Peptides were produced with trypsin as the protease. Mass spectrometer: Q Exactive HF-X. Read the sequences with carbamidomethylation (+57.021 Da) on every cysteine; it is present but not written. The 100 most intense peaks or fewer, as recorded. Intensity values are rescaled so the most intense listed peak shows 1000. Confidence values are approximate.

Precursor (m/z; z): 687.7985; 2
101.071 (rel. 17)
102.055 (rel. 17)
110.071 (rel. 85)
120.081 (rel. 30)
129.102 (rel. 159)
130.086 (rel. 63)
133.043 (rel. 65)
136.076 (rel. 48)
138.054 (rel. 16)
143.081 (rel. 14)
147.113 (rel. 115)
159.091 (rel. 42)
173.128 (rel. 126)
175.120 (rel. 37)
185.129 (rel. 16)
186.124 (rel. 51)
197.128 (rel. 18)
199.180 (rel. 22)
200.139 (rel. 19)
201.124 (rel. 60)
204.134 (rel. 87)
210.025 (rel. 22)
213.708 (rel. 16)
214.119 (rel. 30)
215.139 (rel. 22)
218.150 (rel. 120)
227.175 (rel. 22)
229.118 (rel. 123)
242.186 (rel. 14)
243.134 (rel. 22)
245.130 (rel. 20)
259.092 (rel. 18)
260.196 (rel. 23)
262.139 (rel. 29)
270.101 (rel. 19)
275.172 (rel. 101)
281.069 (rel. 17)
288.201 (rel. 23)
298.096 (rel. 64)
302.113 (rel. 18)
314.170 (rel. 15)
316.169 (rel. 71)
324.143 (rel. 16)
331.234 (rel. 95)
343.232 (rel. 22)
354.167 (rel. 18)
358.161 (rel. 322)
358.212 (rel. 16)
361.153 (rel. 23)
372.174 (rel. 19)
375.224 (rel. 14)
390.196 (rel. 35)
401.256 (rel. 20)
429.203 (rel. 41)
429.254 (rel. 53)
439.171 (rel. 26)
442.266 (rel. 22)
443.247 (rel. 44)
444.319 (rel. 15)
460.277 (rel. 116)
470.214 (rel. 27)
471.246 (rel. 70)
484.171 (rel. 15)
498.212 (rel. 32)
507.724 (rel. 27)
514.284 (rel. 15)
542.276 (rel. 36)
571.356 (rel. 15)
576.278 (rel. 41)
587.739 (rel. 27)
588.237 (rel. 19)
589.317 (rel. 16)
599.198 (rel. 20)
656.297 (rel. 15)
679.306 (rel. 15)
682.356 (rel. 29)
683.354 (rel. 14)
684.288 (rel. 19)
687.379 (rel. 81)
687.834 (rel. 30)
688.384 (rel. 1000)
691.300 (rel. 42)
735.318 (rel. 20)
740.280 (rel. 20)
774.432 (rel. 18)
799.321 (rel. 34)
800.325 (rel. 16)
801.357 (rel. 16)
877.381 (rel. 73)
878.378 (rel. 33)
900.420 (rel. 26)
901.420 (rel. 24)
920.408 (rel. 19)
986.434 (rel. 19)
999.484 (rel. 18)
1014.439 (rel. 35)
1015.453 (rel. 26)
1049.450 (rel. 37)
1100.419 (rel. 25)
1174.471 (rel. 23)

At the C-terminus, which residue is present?
K, that is, lysine.

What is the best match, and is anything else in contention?
#1 SICHWDWDAGK (prob. 99%)

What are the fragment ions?
H immonium = 110.071, y1-H2O = 129.102, y1-NH3 = 130.086, C(cam) immonium = 133.043, y1 = 147.113, W immonium = 159.091, a2 = 173.128, y2-H2O = 186.124, b2 = 201.124, y2 = 204.134, y3 = 275.172, b3 = 361.153, y4 = 390.196, internal HWD = 439.171, a4 = 470.214, b4 = 498.212, y8²⁺ = 507.724, y5 = 576.278, y9²⁺ = 587.739, y9²⁺ 13C = 588.237, internal CHWD = 599.198, a5 = 656.297, b5 = 684.288, y6 = 691.300, b6 = 799.321, b6 13C = 800.325, y7 = 877.381, y7 13C = 878.378, y8 = 1014.439, b8 = 1100.419, y9 = 1174.471

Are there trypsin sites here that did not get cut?
Zero.

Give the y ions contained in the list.
y1, y2, y3, y4, y5, y6, y7, y8 and y9.

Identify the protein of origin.
SMP-30/Gluconolactonase/LRE-like region domain-containing protein (DPMN_144287, A0A9D4GHU7, Dreissena polymorpha), residues 74 to 84.

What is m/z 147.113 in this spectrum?
The peak at m/z 147.113 is the ion y1, which here means the last residue (K), charge 1+.